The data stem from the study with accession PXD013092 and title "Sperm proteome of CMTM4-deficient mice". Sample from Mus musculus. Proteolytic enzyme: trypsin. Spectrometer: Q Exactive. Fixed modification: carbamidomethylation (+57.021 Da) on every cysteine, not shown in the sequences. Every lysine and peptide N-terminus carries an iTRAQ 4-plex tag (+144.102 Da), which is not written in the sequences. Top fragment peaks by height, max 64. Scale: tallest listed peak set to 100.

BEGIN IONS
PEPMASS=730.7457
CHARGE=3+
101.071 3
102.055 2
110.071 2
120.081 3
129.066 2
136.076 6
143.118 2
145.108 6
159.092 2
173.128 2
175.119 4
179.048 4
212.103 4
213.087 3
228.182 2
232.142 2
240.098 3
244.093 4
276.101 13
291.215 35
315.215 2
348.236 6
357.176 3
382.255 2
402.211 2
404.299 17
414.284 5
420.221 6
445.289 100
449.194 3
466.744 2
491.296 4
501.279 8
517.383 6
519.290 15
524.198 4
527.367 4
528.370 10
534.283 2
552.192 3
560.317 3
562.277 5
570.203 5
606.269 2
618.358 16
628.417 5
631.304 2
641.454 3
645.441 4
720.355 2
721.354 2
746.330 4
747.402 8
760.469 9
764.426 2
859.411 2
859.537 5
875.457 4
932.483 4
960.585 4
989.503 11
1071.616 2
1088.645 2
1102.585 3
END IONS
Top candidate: STSVVEQGGIQTVDQLIK (near certain, 99%)
Modified residues: only the fixed ones
Chemical formula: C89[13C]6H164N24[15N]2O32
Precursor mass error: +0.3 ppm
Share of listed intensity explained: 45%
Protein: Programmed cell death 6-interacting protein (Pdcd6ip, Q9WU78)
Location: 421-438
Taxon: Mus musculus
Observed mass: 2189.215 Da
Annotation:
m/z 291.215: y1
m/z 404.299: y2
m/z 618.358: b5
m/z 519.290: b4
m/z 989.503: b9
m/z 760.469: y5
m/z 501.279: b4-H2O
m/z 747.402: b6
m/z 420.221: b3
m/z 145.108: whole tag
m/z 517.383: y3
m/z 859.537: y6
m/z 628.417: y4-NH3
m/z 960.585: y7
m/z 645.441: y4
m/z 244.093: int DQ
m/z 491.296: a4
m/z 875.457: b7
m/z 932.483: b8
m/z 1102.585: b10
m/z 101.071: Q immonium
m/z 357.176: int VEQ
m/z 402.211: b3-H2O
m/z 1071.616: y8-NH3
m/z 1088.645: y8
m/z 102.055: E immonium
m/z 232.142: b1